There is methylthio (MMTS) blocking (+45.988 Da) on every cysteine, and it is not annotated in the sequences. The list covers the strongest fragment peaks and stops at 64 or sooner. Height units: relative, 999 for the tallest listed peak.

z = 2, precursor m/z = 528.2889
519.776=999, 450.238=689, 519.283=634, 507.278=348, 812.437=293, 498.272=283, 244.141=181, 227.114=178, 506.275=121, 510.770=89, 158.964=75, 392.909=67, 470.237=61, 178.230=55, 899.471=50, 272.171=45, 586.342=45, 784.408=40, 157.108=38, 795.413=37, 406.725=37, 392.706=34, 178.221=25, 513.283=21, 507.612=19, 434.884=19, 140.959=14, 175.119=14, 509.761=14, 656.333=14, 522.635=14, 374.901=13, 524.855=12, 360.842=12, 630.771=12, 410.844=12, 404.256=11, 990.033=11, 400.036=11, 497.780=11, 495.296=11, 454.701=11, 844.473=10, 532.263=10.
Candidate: RSTGPRQ(+0.98)PR
Assignment confidence: 60%
Close rivals: SRPETGRPR (10%)
Annotated peaks, taking the likeliest candidate:
* 175.119 = y1 +R
* 272.171 = y2 +P
* 812.437 = y7
* 406.725 = y7 2+
* 899.471 = y8 +S
* 450.238 = y8 2+
* 244.141 = b2 +RS
* 784.408 = b7
* 392.706 = b7 2+
* 157.108 = y1-H2O
* 795.413 = y7-NH3
* 227.114 = b2-NH3
* 519.283 = parent-H2O 2+
* 519.776 = parent-NH3 2+

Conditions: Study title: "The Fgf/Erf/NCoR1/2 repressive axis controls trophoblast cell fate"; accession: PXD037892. The sample was sourced from Mus musculus. Recorded for this sample: strain: TSGFP trophoblast stem cell line; material: trophoblast stem cells; genotype: Tbl1x-3xFlag overexpression; treatment: PD0325901; dose: 3 µM; extract: anti-FLAG co-immunoprecipitation of nuclear extract, on-bead digest; method: Orbitrap Fusion Lumos. Digest: trypsin. Dissociation method: HCD.